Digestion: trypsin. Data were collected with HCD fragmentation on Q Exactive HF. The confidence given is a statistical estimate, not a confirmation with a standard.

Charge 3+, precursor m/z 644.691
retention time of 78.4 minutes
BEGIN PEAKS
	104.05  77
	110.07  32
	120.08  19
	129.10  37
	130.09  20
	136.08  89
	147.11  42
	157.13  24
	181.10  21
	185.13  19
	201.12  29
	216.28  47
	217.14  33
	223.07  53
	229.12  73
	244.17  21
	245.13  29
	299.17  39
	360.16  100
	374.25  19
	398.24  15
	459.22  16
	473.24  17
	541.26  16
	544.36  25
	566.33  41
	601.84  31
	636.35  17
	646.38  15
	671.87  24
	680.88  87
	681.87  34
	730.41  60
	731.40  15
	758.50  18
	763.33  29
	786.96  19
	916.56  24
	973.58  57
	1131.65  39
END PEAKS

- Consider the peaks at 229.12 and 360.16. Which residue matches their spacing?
  For a gap of 131.04, the match is methionine (M), with residue mass 131.04.

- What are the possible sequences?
  1. LDMLVASAGTGGTITGIARK | 99%

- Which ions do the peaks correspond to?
  104.05 immonium M, 129.10 y1-H2O, 130.09 y1-NH3, 147.11 y1, 157.13 int IA-CO, 185.13 int IA, 201.12 a2, 217.14 int ML-CO, 229.12 b2, 245.13 int ML, 360.16 b3, 374.25 y3, 459.22 int DMLV, 473.24 b4, 544.36 y5, 566.33 y12²⁺, 601.84 y13²⁺, 636.35 y14-H2O²⁺, 671.87 y15-H2O²⁺, 680.88 y15²⁺, 730.41 y16²⁺, 786.96 y17²⁺, 916.56 y9, 973.58 y10, 1131.65 y12

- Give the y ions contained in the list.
  y1, y3, y5, y9, y10, y12, y13, y15, y16 and y17.

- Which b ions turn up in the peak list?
  b2, b3 and b4.

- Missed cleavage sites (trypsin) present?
  1 found, after R19.

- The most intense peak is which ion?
  You are looking at b3 at m/z 360.16, which corresponds to the first 3 residues (LDM), charge 1+.